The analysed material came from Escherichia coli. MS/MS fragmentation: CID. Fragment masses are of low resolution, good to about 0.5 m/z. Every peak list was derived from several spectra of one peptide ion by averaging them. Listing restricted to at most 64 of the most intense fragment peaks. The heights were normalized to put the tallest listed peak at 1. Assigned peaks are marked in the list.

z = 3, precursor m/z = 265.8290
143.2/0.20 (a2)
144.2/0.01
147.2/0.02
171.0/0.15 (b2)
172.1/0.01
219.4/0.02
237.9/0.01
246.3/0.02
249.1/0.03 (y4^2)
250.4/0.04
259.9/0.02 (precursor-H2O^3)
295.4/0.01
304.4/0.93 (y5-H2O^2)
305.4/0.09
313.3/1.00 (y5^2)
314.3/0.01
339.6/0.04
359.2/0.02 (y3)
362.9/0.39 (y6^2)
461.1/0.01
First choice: AVEHLVK (confidence 99%)
Calculated monoisotopic mass: 794.4650 Da | Share of listed intensity explained: 90% | Protein match: Phosphocarrier protein HPr (ptsH, P0AA04) | Location: 73-79 | Species: Escherichia coli | Order not shown by the fragments: L5-K7